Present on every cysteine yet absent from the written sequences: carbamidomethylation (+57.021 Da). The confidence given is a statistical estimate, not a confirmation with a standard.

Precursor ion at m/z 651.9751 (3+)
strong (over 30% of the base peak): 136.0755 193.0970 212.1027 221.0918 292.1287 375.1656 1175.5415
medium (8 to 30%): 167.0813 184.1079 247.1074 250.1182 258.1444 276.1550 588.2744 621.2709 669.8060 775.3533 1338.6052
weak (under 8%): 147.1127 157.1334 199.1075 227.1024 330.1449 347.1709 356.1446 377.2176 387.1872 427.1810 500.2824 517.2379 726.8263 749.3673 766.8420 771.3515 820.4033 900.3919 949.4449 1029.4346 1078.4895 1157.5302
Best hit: GYALPNYPEEAKTDEEK
Reliability: 99%
Next best: none in contention
Mods: none; Chemical formula: C86H128N20O32; Backbone bonds with an ion: 12 of 16; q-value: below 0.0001; Species: Aliivibrio salmonicida; Neutral mass: 1952.903 Da
Peak identities:
* 136.0755 = imm Y
* 147.1127 = y(1)
* 184.1079 = internal PN-28
* 193.0970 = a(2)
* 199.1075 = internal PE-28
* 212.1027 = internal PN
* 221.0918 = b(2)
* 227.1024 = internal PE
* 258.1444 = y(2)-18
* 276.1550 = y(2)
* 292.1287 = b(3)
* 356.1446 = internal PEE
* 375.1656 = internal PNY
* 387.1872 = y(3)-18
* 427.1810 = internal PEEA
* 588.2744 = y(10)^2
* 621.2709 = y(5)
* 669.8060 = y(11)^2
* 726.8263 = y(12)^2
* 749.3673 = y(6)
* 766.8420 = b(14)-17^2
* 820.4033 = y(7)
* 949.4449 = y(8)
* 1078.4895 = y(9)
* 1157.5302 = y(10)-18
* 1175.5415 = y(10)
* 1338.6052 = y(11)

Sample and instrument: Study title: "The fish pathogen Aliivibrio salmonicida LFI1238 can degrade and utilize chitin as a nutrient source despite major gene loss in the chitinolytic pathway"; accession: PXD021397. Sample source (organism): Aliivibrio salmonicida LFI1238. Recorded for this sample: strain: LFI1238; medium: minimal medium with 1% beta-chitin as sole carbon source; time: mid-exponential phase. Proteins were subjected to digestion with trypsin. The mass spectrometer used was Q Exactive, with HCD as the fragmentation method.